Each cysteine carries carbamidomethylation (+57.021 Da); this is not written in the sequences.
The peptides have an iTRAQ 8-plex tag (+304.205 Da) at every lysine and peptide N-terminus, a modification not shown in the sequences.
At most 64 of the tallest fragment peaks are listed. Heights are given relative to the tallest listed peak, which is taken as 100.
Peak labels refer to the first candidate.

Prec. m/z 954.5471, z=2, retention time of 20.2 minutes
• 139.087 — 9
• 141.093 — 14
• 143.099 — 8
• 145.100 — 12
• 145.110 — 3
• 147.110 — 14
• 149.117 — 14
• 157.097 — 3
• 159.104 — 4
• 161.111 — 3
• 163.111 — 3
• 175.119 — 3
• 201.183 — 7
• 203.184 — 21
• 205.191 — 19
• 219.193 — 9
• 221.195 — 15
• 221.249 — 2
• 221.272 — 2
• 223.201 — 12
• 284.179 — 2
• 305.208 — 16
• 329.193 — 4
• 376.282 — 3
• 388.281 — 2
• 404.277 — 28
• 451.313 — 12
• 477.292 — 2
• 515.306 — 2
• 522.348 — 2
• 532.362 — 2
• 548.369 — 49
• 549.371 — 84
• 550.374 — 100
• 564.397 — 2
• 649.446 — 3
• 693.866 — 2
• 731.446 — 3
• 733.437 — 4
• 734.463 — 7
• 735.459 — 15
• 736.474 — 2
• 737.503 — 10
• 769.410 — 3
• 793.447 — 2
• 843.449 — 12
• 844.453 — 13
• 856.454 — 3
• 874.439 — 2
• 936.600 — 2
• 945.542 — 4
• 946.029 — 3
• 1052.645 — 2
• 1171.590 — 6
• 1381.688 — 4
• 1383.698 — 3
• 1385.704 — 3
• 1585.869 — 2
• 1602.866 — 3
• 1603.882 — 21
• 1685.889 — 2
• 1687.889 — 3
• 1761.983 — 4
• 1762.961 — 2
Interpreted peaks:
451.31	y(1) +K
522.35	y(2) +A
769.41	y(4) +SC
1171.59	y(8)
737.50	b(1) +K
1052.65	b(4) +TDV
693.87	b(7)²⁺ +SSC
945.54	p-H2O²⁺
946.03	p-NH3²⁺
305.21	intact tag
Candidate sequences:
#1 KTDVSSCAK 0.75

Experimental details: Derived from Penaeus vannamei. Protease for the digest: trypsin. Spectrometer: Q Exactive HF.